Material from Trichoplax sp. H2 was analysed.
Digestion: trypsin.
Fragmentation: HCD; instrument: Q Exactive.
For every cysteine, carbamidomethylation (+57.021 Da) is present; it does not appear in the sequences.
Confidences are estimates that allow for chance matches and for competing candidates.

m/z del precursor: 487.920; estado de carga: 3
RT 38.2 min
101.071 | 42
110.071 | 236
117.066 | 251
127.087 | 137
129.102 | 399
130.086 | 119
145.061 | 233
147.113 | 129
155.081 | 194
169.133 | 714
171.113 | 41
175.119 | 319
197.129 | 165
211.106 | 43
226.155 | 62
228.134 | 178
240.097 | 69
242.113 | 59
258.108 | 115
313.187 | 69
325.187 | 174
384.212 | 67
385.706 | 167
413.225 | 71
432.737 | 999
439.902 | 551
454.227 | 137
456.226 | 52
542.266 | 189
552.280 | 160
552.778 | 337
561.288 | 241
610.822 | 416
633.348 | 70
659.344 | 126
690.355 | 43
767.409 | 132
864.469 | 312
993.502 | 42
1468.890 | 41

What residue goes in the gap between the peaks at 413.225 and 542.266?
The two peaks differ by 129.041; this matches glutamate (E), residue mass 129.043.

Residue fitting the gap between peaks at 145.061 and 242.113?
Delta = 97.052; match: proline (P) (residue mass 97.053).

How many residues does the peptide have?
It has 13 residues.

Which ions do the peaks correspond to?
mz,ion
175.119,y_1 +R
413.225,y_3 +TH
542.266,y_4 +E
767.409,y_6 +PK
384.212,y_6++
864.469,y_7 +P
432.737,y_7++
993.502,y_8 +E
561.288,y_9++ +Q
610.822,y_10++ +V
659.344,y_11++ +P
439.902,y_11+++
145.061,b_2 +SG
242.113,b_3 +P
552.280,y_9-H2O++
552.778,y_9-NH3++
117.066,a_2
127.087,GP-CO internal
155.081,GP internal
169.133,PV-CO internal
197.129,PV internal
226.155,PK internal
228.134,VQ internal
240.097,QE-H2O internal
258.108,QE internal
325.187,PVQ internal
454.227,PVQE internal
690.355,PPKETH internal
101.071,immonium Q
110.071,immonium H

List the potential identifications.
- SGPVQEPPKETHR, 0.99